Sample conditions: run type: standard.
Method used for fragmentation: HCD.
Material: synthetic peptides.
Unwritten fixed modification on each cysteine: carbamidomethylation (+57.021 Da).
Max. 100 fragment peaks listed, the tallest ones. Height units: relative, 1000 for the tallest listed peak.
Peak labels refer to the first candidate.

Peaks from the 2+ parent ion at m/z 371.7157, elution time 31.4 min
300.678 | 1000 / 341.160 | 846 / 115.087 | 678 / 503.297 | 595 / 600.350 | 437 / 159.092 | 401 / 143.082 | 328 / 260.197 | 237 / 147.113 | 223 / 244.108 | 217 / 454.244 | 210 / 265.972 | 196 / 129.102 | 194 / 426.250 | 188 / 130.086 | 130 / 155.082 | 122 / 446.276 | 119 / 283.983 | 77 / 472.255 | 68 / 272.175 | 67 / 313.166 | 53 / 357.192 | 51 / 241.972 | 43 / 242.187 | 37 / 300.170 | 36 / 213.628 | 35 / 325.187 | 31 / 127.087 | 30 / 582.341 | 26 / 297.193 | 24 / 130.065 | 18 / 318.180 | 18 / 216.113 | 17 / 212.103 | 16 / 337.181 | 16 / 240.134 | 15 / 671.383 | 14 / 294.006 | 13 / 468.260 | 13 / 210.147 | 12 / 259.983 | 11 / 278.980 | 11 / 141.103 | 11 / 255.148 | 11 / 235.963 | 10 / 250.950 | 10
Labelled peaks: 147.11 [y1 +K], 260.20 [y2 +L], 446.28 [y3 +W], 503.30 [y4 +G], 600.35 [y5 +P], 300.68 [y5++], 671.38 [y6 +A], 143.08 [b2 +AA], 240.13 [b3 +P], 129.10 [y1-H2O], 130.09 [y1-NH3], 242.19 [y2-H2O], 115.09 [a2], 127.09 [int PG-CO], 155.08 [int PG], 216.11 [int GW-CO], 244.11 [int GW], 272.18 [int WL-CO], 300.17 [int WL], 341.16 [int PGW], 357.19 [int GWL], 454.24 [int PGWL], 159.09 [imm(W)]
Matches:
* AAPGWLK (99%)
Modified residues: none
Monoisotopic mass: 741.4174 Da
Error: -0.7 ppm
Intensity explained: 87%
Order not shown by the fragments: none